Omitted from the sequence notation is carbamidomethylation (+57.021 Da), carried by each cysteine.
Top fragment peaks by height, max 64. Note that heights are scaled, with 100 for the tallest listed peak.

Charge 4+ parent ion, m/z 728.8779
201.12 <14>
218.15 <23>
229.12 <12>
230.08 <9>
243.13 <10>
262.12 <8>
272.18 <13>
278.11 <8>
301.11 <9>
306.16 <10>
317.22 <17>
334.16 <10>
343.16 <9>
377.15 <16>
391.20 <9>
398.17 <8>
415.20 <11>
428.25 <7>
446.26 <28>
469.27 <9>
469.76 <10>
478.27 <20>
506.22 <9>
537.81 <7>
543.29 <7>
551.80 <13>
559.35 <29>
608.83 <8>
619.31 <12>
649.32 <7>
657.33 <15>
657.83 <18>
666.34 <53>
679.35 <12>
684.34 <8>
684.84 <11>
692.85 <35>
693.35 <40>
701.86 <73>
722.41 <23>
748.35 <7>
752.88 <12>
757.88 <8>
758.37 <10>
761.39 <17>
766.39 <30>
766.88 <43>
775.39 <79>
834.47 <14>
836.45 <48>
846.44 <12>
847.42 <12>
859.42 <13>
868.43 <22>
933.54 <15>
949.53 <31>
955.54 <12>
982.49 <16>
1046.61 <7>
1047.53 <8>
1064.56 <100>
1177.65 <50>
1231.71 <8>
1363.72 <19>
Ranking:
#1 QKRPSSGTIFNDAFWLDLNYLEVAK [high]
Monoisotopic mass: 2911.4868 Da
Precursor error: -1.5 ppm
Share of listed intensity explained: 84%
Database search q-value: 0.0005
Protein match: Serine-protein kinase ATM (ATM, Q13315)
Protein positions: 1919-1943
Species: Homo sapiens
Order taken from the database: Q1-I9, A24-K25
Fragment matches:
201.12 <14> y2-NH3
218.15 <23> y2
229.12 <12> internal-LD
230.08 <9> internal-ND
243.13 <10> internal-LE
262.12 <8> internal-FN
272.18 <13> unassigned
278.11 <8> internal-NY
301.11 <9> internal-NDA
306.16 <10> internal-FW-CO
317.22 <17> y3
334.16 <10> internal-FW
343.16 <9> internal-DLN
377.15 <16> internal-FND
391.20 <9> internal-LNY
398.17 <8> unassigned
415.20 <11> internal-WLD
428.25 <7> y4-H2O
446.26 <28> y4
469.27 <9> b9-H2O++
469.76 <10> b9-NH3++
478.27 <20> b9++
506.22 <9> internal-DLNY
537.81 <7> unassigned
543.29 <7> b10-NH3++
551.80 <13> b10++
559.35 <29> y5
608.83 <8> b11++
619.31 <12> unassigned
649.32 <7> unassigned
657.33 <15> b12-H2O++
657.83 <18> b12-NH3++
666.34 <53> b12++
679.35 <12> unassigned
684.34 <8> unassigned
684.84 <11> unassigned
692.85 <35> b13-H2O++
693.35 <40> b13-NH3++
701.86 <73> b13++
722.41 <23> y6
748.35 <7> unassigned
752.88 <12> unassigned
757.88 <8> unassigned
758.37 <10> unassigned
761.39 <17> unassigned
766.39 <30> b14-H2O++
766.88 <43> b14-NH3++
775.39 <79> b14++
834.47 <14> unassigned
836.45 <48> y7
846.44 <12> unassigned
847.42 <12> unassigned
859.42 <13> b15-H2O++
868.43 <22> b15++
933.54 <15> unassigned
949.53 <31> y8
955.54 <12> b9
982.49 <16> b17++
1046.61 <7> unassigned
1047.53 <8> y9-NH3
1064.56 <100> y9
1177.65 <50> y10
1231.71 <8> unassigned
1363.72 <19> y11

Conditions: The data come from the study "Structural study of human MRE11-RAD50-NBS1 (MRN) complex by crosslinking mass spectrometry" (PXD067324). The sample was obtained from Homo sapiens. Sample details: material: purified recombinant MRN complex with ATM and DNA; strain: Expi293F (expression host); treatment: BS3 crosslinking with 80 bp dsDNA, ATP and ATM; extract: in-gel trypsin digest. The protease here was trypsin. Recorded on Orbitrap Exploris 480. Charge deconvolution was applied to those fragments whose charge was readable.